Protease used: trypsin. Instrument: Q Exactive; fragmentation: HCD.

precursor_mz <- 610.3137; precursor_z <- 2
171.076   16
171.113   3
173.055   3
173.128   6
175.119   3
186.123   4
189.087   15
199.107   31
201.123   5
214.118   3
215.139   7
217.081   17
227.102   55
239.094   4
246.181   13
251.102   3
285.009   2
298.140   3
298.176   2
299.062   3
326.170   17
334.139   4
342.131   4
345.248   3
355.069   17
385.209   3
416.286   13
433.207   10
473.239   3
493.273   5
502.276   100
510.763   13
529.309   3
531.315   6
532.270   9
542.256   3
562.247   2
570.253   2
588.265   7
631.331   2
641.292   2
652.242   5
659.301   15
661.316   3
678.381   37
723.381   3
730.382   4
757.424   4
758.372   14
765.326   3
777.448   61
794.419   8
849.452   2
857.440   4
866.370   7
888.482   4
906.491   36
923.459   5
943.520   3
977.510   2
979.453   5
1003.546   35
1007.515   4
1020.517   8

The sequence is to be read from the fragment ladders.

Precursor record: m/z 610.3137 | charge 2+ | neutral mass 1218.613 Da.

y series, reading in from the C-terminus, initial value water plus a proton (19.018):
y2 246.181: +227.163 = possibly K + V
y3 345.248: +99.067 = V
y4 416.286: +71.038 = A
y5 531.315: +115.029 = D
y6 678.381: +147.066 = F
y7 777.448: +99.067 = V
y8 906.491: +129.043 = E
y9 1003.546: +97.055 = P
The last y ion falls 216.07 short of MH+, which corresponds to possibly D + T, or E + S

From these steps alone: [216.07 Da]PEVFDAV[227.163 Da].

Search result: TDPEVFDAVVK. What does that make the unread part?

The gap of 216.07 is TD, calculated 216.075.
The gap of 227.163 is VK, calculated 227.163.
The whole peptide comes to 1218.613 Da, against 1218.613 measured.

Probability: 99%
Fragment assignments:
- 502.276: y9++
- 777.448: y7
- 227.102: internal PE
- 678.381: y6
- 906.491: y8
- 1003.546: y9
- 199.107: internal PE-CO
- 326.170: internal PEV
- 217.081: b2
- 189.087: a2
- 659.301: internal PEVFDA
- 246.181: y2
- 416.286: y4
- 433.207: internal VFDA
- 588.265: internal PEVFD
- 531.315: y5
- 493.273: y9-H2O++
- 334.139: internal FDA
- 888.482: y8-H2O
- 342.131: internal DPE
- 345.248: y3
- 473.239: internal PEVF
- 385.209: internal DAVV
- 171.113: internal AV